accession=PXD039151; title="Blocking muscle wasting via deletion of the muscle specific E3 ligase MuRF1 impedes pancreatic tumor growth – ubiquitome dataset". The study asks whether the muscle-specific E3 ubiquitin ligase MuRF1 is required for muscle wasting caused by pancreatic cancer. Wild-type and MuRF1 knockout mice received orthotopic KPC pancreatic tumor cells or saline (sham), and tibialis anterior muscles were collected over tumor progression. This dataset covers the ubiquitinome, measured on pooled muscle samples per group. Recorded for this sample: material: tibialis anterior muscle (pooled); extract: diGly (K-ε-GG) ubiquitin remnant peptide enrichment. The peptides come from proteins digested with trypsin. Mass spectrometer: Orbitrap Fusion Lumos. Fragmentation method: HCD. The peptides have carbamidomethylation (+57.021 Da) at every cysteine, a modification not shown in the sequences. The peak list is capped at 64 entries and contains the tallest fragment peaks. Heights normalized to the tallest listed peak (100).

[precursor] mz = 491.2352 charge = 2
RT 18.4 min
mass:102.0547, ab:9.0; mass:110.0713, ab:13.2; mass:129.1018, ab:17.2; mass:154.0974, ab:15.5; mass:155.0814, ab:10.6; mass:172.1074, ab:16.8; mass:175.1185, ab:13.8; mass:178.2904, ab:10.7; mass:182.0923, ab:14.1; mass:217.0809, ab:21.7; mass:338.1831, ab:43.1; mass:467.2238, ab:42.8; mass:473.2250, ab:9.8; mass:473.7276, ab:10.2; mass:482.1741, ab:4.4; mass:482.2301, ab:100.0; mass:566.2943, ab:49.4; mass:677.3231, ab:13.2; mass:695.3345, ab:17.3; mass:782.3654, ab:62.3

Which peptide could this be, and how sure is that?
QASEVEYR (prob. 0.99)

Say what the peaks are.
175.1185 y_1, 338.1831 y_2, 467.2238 y_3, 566.2943 y_4, 695.3345 y_5, 782.3654 y_6, 677.3231 y_5-H2O, 182.0923 b_2-H2O, 172.1074 a_2, 482.2301 precursor-H2O++, 217.0809 internal-SE, 102.0547 immonium E

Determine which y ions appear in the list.
y1, y2, y3, y4, y5 and y6.